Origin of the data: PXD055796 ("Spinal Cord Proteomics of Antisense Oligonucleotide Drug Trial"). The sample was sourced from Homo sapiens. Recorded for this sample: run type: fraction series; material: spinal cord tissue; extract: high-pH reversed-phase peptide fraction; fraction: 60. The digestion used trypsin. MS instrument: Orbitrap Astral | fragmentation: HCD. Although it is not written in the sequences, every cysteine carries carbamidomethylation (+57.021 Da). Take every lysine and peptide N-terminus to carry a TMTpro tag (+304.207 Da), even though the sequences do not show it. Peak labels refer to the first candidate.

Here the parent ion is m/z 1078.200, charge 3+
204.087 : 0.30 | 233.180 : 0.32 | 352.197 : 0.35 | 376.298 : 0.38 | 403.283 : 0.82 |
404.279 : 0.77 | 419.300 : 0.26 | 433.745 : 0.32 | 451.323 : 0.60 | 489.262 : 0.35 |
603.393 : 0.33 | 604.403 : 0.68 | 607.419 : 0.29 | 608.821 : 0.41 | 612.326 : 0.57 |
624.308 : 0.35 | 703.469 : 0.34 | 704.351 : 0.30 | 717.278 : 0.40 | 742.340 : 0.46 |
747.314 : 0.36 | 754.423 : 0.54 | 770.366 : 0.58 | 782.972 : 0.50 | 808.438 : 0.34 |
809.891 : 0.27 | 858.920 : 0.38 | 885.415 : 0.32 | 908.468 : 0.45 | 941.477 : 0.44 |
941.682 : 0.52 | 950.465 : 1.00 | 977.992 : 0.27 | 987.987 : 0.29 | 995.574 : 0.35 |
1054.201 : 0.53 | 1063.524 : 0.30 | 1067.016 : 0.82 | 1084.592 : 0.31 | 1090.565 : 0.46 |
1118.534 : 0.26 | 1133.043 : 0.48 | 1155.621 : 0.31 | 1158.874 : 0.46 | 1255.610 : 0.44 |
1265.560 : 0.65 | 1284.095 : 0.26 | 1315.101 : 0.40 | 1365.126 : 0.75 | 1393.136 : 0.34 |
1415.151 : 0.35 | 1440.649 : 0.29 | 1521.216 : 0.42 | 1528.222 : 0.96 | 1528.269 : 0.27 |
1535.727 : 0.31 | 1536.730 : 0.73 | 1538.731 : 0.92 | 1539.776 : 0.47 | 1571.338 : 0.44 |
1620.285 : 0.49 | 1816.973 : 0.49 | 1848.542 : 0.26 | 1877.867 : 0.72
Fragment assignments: no ion series assigned
Suggested sequence: none found
Neutral mass: 3231.578 Da